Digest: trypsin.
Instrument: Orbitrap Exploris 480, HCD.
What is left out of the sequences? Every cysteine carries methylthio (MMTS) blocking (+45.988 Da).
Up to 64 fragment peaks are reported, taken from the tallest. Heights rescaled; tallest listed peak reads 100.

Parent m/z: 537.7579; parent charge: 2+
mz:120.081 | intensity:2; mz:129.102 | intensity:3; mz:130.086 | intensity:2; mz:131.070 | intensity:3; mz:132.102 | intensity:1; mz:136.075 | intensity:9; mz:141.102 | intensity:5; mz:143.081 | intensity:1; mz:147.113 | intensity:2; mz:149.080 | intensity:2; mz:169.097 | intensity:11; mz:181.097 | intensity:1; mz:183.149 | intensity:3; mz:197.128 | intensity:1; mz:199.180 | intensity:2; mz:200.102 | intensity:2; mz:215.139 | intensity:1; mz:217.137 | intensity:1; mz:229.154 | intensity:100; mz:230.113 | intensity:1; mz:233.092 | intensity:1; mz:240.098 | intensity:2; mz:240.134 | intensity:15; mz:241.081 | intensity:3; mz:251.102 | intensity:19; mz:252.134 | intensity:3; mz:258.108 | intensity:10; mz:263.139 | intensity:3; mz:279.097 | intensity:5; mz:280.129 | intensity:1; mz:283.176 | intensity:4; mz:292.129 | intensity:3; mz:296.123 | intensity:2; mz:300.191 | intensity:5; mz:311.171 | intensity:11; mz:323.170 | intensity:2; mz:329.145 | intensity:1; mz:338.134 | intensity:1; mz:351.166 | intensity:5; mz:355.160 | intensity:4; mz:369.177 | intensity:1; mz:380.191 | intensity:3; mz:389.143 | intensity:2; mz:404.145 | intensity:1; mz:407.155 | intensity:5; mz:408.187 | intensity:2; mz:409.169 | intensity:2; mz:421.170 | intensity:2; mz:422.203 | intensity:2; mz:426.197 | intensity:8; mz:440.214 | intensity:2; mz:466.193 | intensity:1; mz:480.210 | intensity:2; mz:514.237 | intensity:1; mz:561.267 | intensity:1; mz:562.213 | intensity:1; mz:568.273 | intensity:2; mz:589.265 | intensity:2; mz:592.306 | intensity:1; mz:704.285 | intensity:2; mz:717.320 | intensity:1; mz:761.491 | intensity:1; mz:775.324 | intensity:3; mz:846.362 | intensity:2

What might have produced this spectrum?
DYQEPAAAPL
Estimated confidence: near certain

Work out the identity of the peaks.
y2	229.154
a2	251.102
int. PAA	240.134
int. PAAA	311.171
int. PA	169.097
int. QE	258.108
Imm-Y	136.075
int. QEPA	426.197
int. PA-CO	141.102
b3	407.155
y3	300.191
b2	279.097
int. QEP	355.160
int. YQ	292.129
b7	775.324
int. QE-H2O	240.098
int. YQE	421.170
b8	846.362
b3-H2O	389.143
b6	704.285
int. QE-CO	230.113
y1	132.102
int. AA	143.081
int. EPAA	369.177

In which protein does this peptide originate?
Uncharacterized protein (AXG93_3102s1480, A0A176W9S1), residues 30 to 39.

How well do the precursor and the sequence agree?
Calculation gives m/z 537.7587, hence an error of -1.6 ppm.

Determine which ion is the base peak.
The peak at m/z 229.154 is y2: the last 2 residues (PL), charge 1+.

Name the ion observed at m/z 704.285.
m/z 704.285: b6, the first 6 residues (DYQEPA), charge 1+.